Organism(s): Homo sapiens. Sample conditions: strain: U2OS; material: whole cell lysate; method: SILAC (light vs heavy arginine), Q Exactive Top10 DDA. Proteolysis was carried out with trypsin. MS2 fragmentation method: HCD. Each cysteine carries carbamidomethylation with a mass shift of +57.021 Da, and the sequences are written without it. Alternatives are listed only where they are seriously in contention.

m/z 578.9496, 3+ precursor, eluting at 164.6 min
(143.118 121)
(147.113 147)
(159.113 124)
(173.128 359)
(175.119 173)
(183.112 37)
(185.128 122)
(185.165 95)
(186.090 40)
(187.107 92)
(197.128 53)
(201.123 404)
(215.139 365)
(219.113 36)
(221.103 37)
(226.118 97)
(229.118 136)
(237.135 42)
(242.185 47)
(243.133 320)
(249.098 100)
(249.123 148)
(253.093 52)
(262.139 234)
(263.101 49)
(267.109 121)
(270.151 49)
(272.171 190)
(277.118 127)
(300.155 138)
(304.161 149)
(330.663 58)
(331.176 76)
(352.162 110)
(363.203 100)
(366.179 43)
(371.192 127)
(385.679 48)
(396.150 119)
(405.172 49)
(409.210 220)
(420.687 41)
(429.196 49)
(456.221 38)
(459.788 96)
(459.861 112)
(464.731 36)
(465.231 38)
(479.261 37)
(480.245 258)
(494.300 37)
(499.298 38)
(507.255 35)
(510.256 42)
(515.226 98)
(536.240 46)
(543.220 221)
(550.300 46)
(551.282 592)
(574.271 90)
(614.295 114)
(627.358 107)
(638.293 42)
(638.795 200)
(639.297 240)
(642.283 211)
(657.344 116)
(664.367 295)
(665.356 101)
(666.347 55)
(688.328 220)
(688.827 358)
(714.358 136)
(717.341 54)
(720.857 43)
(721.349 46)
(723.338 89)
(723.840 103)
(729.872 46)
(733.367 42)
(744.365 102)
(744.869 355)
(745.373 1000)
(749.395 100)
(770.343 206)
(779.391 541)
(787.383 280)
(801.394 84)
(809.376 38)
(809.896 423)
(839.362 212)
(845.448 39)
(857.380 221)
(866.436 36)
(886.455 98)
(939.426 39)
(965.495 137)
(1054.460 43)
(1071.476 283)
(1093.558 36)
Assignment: FEEHVQSVDIAAFN[+0.9840]K
ID confidence: 99%
PTMs: deamidation on N14
Elemental formula: C78H115N19O26
Calculated mass: 1733.8261 Da
Matched intensity: 37%
From protein: Elongation factor 1-delta (EEF1D, P29692)
Residues whose order the peaks leave open: F1-E2, E3-H4
Annotation: 147.113 = y_1, 249.123 = a_2, 262.139 = y_2, 277.118 = b_2, 300.155 = internal DIA, 366.179 = internal EHV, 371.192 = internal DIAA, 385.679 = b_6^2+, 396.150 = internal EEH, 409.210 = y_3, 420.687 = b_7-NH3^2+, 429.196 = b_7^2+, 480.245 = y_4, 515.226 = a_4, 536.240 = b_9^2+, 543.220 = b_4, 551.282 = y_5, 614.295 = a_5, 642.283 = b_5, 664.367 = y_6, 720.857 = y_13-H2O^2+, 721.349 = y_13-NH3^2+, 729.872 = y_13^2+, 770.343 = b_6, 779.391 = y_7, 839.362 = b_7-H2O, 857.380 = b_7, 939.426 = b_8-NH3, 965.495 = y_9, 1054.460 = b_9-NH3, 1071.476 = b_9, 1093.558 = y_10